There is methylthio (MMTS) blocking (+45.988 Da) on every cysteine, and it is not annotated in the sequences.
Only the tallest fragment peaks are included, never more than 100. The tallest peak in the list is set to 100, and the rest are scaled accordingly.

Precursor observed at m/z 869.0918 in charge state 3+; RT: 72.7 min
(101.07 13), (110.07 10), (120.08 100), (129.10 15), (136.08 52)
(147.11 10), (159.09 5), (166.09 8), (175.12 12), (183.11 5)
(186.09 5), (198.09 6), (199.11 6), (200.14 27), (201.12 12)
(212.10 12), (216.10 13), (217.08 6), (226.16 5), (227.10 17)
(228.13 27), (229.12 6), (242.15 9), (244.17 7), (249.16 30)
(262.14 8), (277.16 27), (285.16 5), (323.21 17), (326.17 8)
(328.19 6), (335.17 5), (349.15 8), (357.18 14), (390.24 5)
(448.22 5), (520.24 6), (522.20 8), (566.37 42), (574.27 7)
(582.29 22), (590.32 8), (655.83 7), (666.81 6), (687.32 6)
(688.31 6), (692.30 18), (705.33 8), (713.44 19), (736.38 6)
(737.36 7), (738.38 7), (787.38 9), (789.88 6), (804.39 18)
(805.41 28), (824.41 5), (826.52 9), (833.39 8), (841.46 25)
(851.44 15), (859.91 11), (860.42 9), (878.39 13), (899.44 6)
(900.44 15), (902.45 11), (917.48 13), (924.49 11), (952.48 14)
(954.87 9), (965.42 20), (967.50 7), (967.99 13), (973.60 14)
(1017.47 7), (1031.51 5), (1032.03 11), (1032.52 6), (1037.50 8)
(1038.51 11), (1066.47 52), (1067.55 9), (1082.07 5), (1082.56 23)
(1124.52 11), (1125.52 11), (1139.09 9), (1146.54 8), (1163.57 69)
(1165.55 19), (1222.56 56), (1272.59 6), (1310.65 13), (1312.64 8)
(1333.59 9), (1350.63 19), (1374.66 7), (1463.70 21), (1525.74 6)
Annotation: 147.11 y(1) +K, 262.14 y(2) +D, 590.32 y(5) +TQV, 805.41 y(7) +SQ, 952.48 y(8) +F, 1163.57 y(10) +PN, 582.29 y(10)²⁺, 1310.65 y(11) +F, 655.83 y(11)²⁺, 1525.74 y(13) +SQ, 228.13 b(2) +NL, 357.18 b(3) +E, 520.24 b(4) +Y, 705.33 b(6) +GQ, 804.39 b(7) +V, 917.48 b(8) +L, 129.10 y(1)-H2O, 1146.54 y(10)-NH3, 687.32 b(6)-H2O, 688.31 b(6)-NH3, 787.38 b(7)-NH3, 900.44 b(8)-NH3, 200.14 a(2), 285.16 internal GQV, 349.15 internal YGQ, 448.22 internal YGQV, 101.07 imm. Q, 120.08 imm. F, 136.08 imm. Y
Best match: NLEYGQVLYSQFPNFSQTQVDK
Posterior probability: 99%
Modifications: none | Molecular formula: C118H173N29O38 | Calculated mass: 2604.2496 Da | Intensity explained: 38% | Bond coverage: 14 of 21 | Organism: Saccharomyces cerevisiae | Measured neutral mass: 2604.254 Da

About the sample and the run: Source organism: Saccharomyces cerevisiae. The sample: material: mitochondria; method: Orbitrap Exploris 480, DDA positive mode. The proteins had been digested by trypsin.